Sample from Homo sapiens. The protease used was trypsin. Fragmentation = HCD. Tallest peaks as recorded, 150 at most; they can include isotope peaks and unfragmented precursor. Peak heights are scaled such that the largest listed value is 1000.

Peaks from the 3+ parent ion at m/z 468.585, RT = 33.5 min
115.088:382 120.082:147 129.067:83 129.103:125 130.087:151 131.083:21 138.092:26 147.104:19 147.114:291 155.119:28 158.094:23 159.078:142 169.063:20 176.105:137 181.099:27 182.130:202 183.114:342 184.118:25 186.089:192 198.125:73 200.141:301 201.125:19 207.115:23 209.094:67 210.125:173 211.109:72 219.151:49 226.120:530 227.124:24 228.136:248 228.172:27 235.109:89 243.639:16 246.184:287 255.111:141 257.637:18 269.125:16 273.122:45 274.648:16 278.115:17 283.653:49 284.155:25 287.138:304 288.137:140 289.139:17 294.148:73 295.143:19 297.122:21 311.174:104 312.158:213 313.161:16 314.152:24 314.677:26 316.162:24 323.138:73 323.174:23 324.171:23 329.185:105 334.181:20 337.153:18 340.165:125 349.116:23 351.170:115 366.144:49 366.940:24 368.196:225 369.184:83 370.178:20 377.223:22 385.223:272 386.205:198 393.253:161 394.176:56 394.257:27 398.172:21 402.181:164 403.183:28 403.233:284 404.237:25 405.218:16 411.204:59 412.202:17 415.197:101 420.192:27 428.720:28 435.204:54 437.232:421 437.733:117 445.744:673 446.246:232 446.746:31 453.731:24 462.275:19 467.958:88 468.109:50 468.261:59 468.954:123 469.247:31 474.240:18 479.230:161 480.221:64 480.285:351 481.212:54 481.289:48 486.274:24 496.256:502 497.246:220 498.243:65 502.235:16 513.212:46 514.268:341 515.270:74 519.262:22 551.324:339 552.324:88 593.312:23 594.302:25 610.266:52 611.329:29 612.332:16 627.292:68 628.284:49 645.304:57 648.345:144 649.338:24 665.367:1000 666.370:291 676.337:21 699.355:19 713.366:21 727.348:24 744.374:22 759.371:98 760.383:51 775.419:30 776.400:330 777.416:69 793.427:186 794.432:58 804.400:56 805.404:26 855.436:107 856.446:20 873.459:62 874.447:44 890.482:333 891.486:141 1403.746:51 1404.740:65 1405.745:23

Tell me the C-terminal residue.
Lysine, symbol K.

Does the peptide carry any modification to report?
No, none to report.

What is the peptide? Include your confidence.
QVTGQPQNASFVK
Probability: 99%

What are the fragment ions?
665.37 y6
445.74 y8^2+
226.12 internal-QP
496.26 b5-18
437.23 y8-17^2+
480.29 y4
183.11 internal-VT-18
514.27 b5
551.32 y5
890.48 y8
776.40 y7-17
287.14 internal-TGQ
200.14 a2
666.37 y6 isotope
147.11 y1
246.18 y2
228.14 b2
446.25 y8^2+ isotope
368.20 b4-18
312.16 b3-17
386.21 b4
186.09 internal-GQ
793.43 y7
210.13 b2-18
393.25 y3
130.09 y1-17
120.08 F immonium
648.35 y6-17
159.08 internal-TG
255.11 internal-NAS-18
891.49 y8 isotope
340.17 internal-PQN
129.10 y1-18
437.73 y8-17^2+ isotope
329.19 b3
311.17 b3-18
235.11 internal-SF
552.32 y5 isotope
369.18 b4-17
515.27 b5 isotope
198.13 internal-QP-28
211.11 b2-17
1404.74 parent isotope
873.46 y8-17
411.20 internal-GQPQ
794.43 y7 isotope
645.30 internal-PQNASF
1403.75 parent
481.29 y4 isotope
273.12 internal-NAS
446.75 y8^2+ 2nd isotope
775.42 y7-18
420.19 internal-NASF
394.26 y3 isotope
228.17 y2-18
184.12 internal-VT-18 isotope
486.27 a5
227.12 internal-QP isotope
1405.75 parent 2nd isotope
158.09 internal-GQ-28
207.12 internal-SF-28
593.31 b6-18
131.08 internal-TG-28
334.18 internal-SFV
462.28 y4-18
201.13 internal-VT
405.22 internal-ASFV
269.13 internal-TGQ-18
313.16 b3-17 isotope

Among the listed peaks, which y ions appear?
y1, y2, y3, y4, y5, y6, y7 and y8.

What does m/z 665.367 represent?
m/z 665.367 is assigned as y6, that is, the last 6 residues (NASFVK), charge 1+.

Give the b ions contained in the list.
b2, b3, b4 and b5.